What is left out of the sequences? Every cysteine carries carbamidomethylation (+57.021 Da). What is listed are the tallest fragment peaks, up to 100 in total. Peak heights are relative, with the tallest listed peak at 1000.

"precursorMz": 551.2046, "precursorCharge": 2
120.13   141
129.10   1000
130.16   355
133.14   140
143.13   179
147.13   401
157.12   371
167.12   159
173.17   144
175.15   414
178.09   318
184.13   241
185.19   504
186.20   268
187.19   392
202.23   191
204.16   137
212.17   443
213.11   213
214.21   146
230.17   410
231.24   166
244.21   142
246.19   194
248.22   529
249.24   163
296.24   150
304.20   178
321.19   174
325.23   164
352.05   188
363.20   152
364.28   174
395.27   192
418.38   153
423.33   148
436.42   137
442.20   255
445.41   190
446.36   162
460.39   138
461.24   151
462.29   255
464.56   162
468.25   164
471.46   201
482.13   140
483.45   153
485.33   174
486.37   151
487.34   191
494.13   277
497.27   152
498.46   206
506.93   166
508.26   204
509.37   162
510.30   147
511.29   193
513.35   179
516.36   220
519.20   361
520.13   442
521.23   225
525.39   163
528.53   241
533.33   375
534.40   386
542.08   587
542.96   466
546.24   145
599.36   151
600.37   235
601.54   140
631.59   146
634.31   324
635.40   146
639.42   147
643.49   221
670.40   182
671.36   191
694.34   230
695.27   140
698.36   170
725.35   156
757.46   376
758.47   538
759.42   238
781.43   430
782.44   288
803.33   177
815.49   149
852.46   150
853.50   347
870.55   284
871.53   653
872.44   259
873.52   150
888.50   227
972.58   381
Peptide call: CCFNGCQR
Confidence: probable, 90%
Mods: only the fixed ones | Calculated mass: 1100.3950 Da | Precursor mass error: -0.3 ppm | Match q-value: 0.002 | Residues whose order the peaks leave open: G5-Q7
Matched peaks: 120.13 [immonium F], 133.14 [a1], 157.12 [y1-H2O], 175.15 [y1], 321.19 [b2], 468.25 [b3], 471.46 [y7^2], 520.13 [y4], 542.08 [parent-H2O^2], 634.31 [y5], 635.40 [y5 M+1], 781.43 [y6]

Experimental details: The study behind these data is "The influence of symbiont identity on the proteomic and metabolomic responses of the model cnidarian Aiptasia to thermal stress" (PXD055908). The sample derives from Exaiptasia diaphana. Sample conditions: material: host tissue fraction (symbionts removed). Cleavage enzyme: trypsin. The instrument in this experiment was Orbitrap Fusion Lumos; ions were fragmented by HCD. Low-resolution MS/MS; allow 0.5 m/z on fragment masses.